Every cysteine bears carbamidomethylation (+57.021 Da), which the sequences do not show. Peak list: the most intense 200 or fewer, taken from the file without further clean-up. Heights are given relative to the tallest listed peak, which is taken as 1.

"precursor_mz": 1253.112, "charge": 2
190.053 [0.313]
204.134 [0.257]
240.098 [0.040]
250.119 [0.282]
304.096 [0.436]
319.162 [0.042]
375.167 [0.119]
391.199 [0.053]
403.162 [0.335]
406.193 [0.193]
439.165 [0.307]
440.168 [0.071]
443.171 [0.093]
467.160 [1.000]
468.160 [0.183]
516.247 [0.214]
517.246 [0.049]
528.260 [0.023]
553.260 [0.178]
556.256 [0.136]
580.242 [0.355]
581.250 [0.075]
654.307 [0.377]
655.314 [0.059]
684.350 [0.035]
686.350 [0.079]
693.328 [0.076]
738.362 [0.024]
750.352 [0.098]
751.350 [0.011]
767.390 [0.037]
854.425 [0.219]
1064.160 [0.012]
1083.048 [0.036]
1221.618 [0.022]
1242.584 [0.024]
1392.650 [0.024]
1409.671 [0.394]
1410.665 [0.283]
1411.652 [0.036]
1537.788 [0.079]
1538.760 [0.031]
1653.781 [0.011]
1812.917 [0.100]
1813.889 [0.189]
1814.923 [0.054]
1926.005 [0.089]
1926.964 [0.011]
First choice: [Acetyl]-M[Oxidation]NYLLGAFKPACNISITFSDGK, almost certain
Chemical formula: C112H173N27O34S2 | Theoretical neutral mass: 2504.2080 Da | Intensity explained: 84% | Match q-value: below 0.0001
Explained peaks: b1 190.05 | y2 204.13 | b2-CH4SO 240.10 | b2 304.10 | y3 319.16 | internal NYL 391.20 | b3-CH4SO 403.16 | y4 406.19 | a3 439.17 | a3 M+1 440.17 | internal PACN 443.17 | b3 467.16 | b3 M+1 468.16 | b4-CH4SO 516.25 | b4-CH4SO M+1 517.25 | y5 553.26 | internal PACNI 556.26 | b4 580.24 | b4 M+1 581.25 | y6 654.31 | y6 M+1 655.31 | b6-CH4SO 686.35 | b5 693.33 | b6 750.35 | b6 M+1 751.35 | y7 767.39 | y8 854.43 | y13-NH3 1392.65 | y13 1409.67 | y13 M+1 1410.67

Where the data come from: The sample derives from Arabidopsis thaliana. Sample details: strain: Col-0; material: roots; treatment: naphthyl acetic acid; dose: 5 µM; time: 3 days after treatment (17 days growth); medium: 0.3x Murashige and Skoog, 1% sucrose, liquid; extract: anti-GFP co-immunoprecipitation of crosslinked microsomes. Digested with trypsin. Data were collected on Q Exactive.